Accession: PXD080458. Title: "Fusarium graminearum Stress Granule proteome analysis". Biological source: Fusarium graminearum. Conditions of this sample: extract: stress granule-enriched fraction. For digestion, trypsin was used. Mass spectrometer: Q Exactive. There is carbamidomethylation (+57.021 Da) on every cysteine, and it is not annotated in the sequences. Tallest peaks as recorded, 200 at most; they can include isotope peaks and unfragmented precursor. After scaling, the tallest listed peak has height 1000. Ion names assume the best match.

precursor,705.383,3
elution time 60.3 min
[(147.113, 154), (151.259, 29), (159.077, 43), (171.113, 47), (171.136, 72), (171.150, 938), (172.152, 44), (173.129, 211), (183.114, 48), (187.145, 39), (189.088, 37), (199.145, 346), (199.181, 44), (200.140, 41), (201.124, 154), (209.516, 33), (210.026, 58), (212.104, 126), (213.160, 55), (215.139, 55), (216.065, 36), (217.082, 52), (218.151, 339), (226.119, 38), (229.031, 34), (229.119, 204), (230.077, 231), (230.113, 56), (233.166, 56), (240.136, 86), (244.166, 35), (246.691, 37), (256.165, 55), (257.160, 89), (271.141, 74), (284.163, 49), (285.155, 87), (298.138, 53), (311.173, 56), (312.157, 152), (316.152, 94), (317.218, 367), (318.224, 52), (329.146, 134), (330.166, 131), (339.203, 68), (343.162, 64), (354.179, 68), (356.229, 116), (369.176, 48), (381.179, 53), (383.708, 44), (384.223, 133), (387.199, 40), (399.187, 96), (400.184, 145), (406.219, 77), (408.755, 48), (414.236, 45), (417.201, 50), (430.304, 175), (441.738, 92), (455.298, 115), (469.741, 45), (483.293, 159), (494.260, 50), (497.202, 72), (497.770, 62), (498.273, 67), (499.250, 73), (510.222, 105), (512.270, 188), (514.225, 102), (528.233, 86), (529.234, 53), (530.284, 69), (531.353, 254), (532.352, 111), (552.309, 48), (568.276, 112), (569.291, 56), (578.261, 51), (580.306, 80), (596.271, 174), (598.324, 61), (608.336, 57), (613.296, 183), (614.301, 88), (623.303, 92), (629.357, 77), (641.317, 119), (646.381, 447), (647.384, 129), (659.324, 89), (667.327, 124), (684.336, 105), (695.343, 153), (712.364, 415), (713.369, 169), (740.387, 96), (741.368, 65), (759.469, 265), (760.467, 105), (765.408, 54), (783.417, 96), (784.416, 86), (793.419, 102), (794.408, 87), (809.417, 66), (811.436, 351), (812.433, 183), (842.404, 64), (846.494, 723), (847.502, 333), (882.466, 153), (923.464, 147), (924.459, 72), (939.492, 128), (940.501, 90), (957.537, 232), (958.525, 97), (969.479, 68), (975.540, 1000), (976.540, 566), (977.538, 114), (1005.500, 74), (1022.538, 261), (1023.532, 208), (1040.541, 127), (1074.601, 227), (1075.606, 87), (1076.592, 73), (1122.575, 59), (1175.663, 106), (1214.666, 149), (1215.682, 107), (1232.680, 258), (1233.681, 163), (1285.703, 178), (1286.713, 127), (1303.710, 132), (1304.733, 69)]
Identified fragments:
147.113 y1 +K
218.151 y2 +A
317.218 y3 +V
430.304 y4 +L
531.353 y5 +T
646.381 y6 +D
759.469 y7 +L
846.494 y8 +S
975.540 y9 +E
1074.601 y10 +V
1175.663 y11 +T
1232.680 y12 +G
1303.710 y13 +A
199.145 b2 +VV
256.165 b3 +G
483.293 b6 +GGL
598.324 b7 +D
712.364 b8 +N
811.436 b9 +V
882.466 b10 +A
939.492 b11 +G
1040.541 b12 +T
200.140 y2-H2O
201.124 y2-NH3
629.357 y6-NH3
957.537 y9-H2O
958.525 y9-NH3
1214.666 y12-H2O
608.336 y12-NH3(2+)
1285.703 y13-H2O
580.306 b7-H2O
695.343 b8-NH3
793.419 b9-H2O
794.408 b9-NH3
1022.538 b12-H2O
1122.575 b13-NH3
171.150 a2
455.298 a6
159.077 int GT
171.113 int GL
187.145 int TL-CO
189.088 int ES-CO
212.104 int AGT-H2O
213.160 int LV
215.139 int TL
217.082 int ES
229.119 int LD
230.077 int DN
230.113 int AGT
271.141 int VGGG
285.155 int NVA
298.138 int VES-H2O
312.157 int TVE-H2O
316.152 int VES
329.146 int DNV
330.166 int TVE
343.162 int LDN
400.184 int GLDN
417.201 int TVES
172.152 a2 isotope
318.224 y3 isotope
532.352 y5 isotope
647.384 y6 isotope
713.369 b8 isotope
760.467 y7 isotope
812.433 b9 isotope
847.502 y8 isotope
940.501 b11 isotope
976.540 y9 isotope
977.538 y9 2nd isotope
1075.606 y10 isotope
1233.681 y12 isotope
1286.713 y13-H2O isotope
Potential peptides: {"VVGGGLDNVAGTVESLDTLVAK": 0.99}
Modifications: none
Bond coverage: 18 of 21
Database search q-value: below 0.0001
Protein: protein disulfide-isomerase (FUG_LOCUS122192, A0A2H3HTR9)
Protein positions: 255-276
Measured neutral mass: 2113.127 Da
Residues whose order the peaks leave open: G4-L6